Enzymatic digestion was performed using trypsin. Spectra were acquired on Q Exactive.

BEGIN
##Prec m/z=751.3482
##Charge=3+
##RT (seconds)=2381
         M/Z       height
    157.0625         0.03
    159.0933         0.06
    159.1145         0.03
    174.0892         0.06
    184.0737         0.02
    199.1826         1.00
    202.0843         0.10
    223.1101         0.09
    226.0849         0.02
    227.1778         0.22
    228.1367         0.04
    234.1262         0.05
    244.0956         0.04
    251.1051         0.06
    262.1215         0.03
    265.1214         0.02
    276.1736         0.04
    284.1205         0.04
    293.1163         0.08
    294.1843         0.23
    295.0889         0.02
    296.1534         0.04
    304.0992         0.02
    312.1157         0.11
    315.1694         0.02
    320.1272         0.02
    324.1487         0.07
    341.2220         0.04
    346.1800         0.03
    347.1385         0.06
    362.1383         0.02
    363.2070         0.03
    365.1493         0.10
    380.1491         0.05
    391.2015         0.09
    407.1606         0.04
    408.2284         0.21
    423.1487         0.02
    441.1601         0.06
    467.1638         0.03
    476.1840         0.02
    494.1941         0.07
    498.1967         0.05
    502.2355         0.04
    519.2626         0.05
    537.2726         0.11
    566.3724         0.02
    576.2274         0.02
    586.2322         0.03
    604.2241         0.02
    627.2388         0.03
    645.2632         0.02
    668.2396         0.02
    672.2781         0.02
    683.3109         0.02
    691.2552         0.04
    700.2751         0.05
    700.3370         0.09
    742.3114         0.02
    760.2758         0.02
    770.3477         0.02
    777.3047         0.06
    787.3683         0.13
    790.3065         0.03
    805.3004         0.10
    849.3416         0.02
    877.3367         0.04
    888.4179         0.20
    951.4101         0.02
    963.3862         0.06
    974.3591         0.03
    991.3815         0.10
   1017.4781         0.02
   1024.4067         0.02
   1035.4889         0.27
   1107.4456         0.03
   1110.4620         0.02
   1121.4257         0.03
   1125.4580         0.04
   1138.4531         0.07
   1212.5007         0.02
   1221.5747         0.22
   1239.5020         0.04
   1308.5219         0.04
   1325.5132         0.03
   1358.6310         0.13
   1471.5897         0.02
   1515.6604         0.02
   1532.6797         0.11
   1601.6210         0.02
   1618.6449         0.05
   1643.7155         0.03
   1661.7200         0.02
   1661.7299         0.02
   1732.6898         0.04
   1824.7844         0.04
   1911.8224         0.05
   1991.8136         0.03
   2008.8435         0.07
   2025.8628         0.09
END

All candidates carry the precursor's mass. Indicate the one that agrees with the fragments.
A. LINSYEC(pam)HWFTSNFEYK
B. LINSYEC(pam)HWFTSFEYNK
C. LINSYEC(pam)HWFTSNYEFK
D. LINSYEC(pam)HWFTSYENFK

Answer D: LINSYEC(pam)HWFTSYENFK.

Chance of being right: 90%
Explained peaks: 159.0933 (imm. W), 174.0892 (NS-CO internal), 184.0737 (NS-H2O internal), 199.1826 (a2), 202.0843 (NS internal), 223.1101 (SY-CO internal), 226.0849 (EN-H2O internal), 227.1778 (b2), 228.1367 (IN internal), 234.1262 (NF-CO internal), 244.0956 (EN internal), 251.1051 (SY internal), 262.1215 (NF internal), 265.1214 (YE-CO internal), 276.1736 (y2-H2O), 284.1205 (C(pam)H-CO internal), 293.1163 (YE internal), 294.1843 (y2), 296.1534 (HW-CO internal), 304.0992 (EC(pam) internal), 312.1157 (C(pam)H internal), 315.1694 (INS internal), 324.1487 (HW internal), 341.2220 (b3), 347.1385 (NSY-H2O internal), 362.1383 (SYE-H2O internal), 365.1493 (NSY internal), 380.1491 (SYE internal), 391.2015 (y3-NH3), 407.1606 (YEN internal), 408.2284 (y3), 423.1487 (EC(pam)H-H2O internal), 441.1601 (EC(pam)H internal), 467.1638 (YEC(pam) internal), 494.1941 (NSYE internal), 498.1967 (C(pam)HW internal), 519.2626 (y4-H2O), 537.2726 (y4), 604.2241 (YEC(pam)H internal), 627.2388 (EC(pam)HW internal), 645.2632 (C(pam)HWF internal), 683.3109 (y5-NH3), 700.3370 (y5), 770.3477 (y6-NH3), 787.3683 (y6), 888.4179 (y7), 1017.4781 (y8-H2O), 1035.4889 (y8), 1221.5747 (y9), 1358.6310 (y10), 1515.6604 (y11-NH3), 1532.6797 (y11), 1643.7155 (y12-H2O), 1661.7200 (y12), 1824.7844 (y13), 1911.8224 (y14), 2008.8435 (y15-NH3), 2025.8628 (y15)